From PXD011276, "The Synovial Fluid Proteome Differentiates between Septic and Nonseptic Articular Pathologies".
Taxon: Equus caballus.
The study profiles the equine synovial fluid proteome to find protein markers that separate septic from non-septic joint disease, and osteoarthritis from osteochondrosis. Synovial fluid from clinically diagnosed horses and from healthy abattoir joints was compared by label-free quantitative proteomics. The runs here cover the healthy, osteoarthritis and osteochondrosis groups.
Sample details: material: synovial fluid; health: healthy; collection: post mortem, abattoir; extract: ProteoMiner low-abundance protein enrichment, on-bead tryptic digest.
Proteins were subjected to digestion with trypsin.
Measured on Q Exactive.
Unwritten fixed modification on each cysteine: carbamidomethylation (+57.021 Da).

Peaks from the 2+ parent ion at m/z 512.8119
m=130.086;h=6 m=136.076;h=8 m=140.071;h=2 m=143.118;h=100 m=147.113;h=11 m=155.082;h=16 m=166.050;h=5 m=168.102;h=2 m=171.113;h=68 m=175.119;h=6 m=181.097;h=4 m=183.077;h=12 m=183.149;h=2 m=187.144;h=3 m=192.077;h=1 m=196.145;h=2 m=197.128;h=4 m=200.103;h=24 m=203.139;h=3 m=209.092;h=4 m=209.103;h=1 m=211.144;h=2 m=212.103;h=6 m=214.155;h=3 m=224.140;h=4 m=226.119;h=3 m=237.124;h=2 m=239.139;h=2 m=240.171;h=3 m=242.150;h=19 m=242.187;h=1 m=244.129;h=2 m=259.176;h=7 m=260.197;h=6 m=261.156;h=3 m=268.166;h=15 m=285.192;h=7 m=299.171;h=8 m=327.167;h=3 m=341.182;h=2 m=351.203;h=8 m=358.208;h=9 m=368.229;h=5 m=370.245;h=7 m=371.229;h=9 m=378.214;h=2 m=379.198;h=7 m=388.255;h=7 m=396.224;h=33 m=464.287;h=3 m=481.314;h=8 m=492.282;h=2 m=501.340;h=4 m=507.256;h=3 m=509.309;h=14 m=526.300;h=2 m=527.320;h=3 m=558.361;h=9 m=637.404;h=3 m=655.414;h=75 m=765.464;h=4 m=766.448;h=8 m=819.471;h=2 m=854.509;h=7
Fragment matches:
m/z 147.113: y1
m/z 260.197: y2
m/z 388.255: y3
m/z 501.340: y4
m/z 558.361: y5
m/z 655.414: y6
m/z 854.509: y8
m/z 171.113: b2
m/z 242.150: b3
m/z 130.086: y1-NH3
m/z 242.187: y2-H2O
m/z 370.245: y3-H2O
m/z 371.229: y3-NH3
m/z 766.448: y7-NH3
m/z 224.140: b3-H2O
m/z 507.256: b6-NH3
m/z 143.118: a2
m/z 214.155: a3
m/z 155.082: internal PG
m/z 200.103: internal AQ
m/z 226.119: internal QP
m/z 268.166: internal PGL
m/z 299.171: internal VAQ
m/z 396.224: internal VAQP
m/z 509.309: internal PGLQL
Plausible peptides:
1. AVAQPGLQLK (prob. 0.99)
Mods: none | Elemental formula: C46H81N13O13 | Mass error: +1.5 ppm | Share of listed intensity explained: 75% | Cleavages seen: 8 of 9 | Protein match: Thrombospondin-3 (THBS3, A0A5F5PWI9) | Location: 815-824 | Taxon: Equus caballus | Observed mass: 1023.609 Da